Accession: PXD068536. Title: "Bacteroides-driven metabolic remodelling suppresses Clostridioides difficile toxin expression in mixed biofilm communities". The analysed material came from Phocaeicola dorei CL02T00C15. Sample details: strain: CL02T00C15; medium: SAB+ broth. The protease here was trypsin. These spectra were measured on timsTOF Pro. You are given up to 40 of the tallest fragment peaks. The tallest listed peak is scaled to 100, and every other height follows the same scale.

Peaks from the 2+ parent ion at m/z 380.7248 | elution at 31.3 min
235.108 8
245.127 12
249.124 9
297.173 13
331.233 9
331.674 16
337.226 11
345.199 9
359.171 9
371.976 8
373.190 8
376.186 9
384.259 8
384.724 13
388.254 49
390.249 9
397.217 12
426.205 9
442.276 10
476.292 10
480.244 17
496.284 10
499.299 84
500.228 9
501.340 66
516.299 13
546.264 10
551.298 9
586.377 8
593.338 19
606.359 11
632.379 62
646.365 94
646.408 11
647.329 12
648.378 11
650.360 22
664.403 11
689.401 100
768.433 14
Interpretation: AGMIGLAK
Conf.: 0.99
Matched intensity: 36%
Bond coverage: 5 of 7
Measured neutral mass: 759.435 Da
Assignments:
331.233: y3
359.171: int GMIG
373.190: b4
388.254: y4
501.340: y5
632.379: y6
689.401: y7